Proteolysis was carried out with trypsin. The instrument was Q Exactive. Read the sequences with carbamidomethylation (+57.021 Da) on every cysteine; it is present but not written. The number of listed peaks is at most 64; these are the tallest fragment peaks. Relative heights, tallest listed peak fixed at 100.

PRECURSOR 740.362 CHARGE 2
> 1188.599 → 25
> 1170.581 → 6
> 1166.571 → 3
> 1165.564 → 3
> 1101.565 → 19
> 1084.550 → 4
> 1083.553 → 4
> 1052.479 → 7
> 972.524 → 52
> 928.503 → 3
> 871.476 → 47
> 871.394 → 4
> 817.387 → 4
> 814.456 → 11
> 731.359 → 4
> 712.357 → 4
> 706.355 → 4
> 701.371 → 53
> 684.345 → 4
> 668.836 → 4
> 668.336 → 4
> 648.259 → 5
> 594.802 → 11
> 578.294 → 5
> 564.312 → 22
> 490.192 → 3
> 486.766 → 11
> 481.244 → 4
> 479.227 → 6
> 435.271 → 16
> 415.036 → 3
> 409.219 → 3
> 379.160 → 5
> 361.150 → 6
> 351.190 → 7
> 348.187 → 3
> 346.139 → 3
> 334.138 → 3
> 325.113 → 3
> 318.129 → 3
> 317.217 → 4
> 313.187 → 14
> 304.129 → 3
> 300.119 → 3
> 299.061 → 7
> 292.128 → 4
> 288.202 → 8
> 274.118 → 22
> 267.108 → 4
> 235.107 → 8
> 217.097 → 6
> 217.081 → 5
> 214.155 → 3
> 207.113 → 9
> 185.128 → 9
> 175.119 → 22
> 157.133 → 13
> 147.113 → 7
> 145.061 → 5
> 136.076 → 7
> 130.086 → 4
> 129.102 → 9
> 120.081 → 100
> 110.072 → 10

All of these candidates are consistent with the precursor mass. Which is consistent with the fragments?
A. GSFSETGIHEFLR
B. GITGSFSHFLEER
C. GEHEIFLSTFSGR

Chosen: A (GSFSETGIHEFLR).

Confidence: very high
Fragment annotation: 110.072: imm H; 120.081: imm F; 145.061: b2; 175.119: y1; 207.113: internal SF-CO; 217.081: internal SE; 217.097: internal SF-H2O; 235.107: internal SF; 267.108: internal HE; 274.118: b3-H2O; 288.202: y2; 292.128: b3; 300.119: internal SET-H2O; 318.129: internal SET; 361.150: b4-H2O; 379.160: b4; 409.219: internal TGIH; 435.271: y3; 486.766: y8++; 490.192: b5-H2O; 564.312: y4; 594.802: y10++; 648.259: b7-H2O; 668.336: y11++; 668.836: y11++ 13C; 684.345: y5-NH3; 701.371: y5; 731.359: parent-H2O++; 814.456: y6; 871.476: y7; 972.524: y8; 1083.553: y9-H2O; 1084.550: y9-H2O 13C; 1101.565: y9; 1170.581: y10-H2O; 1188.599: y10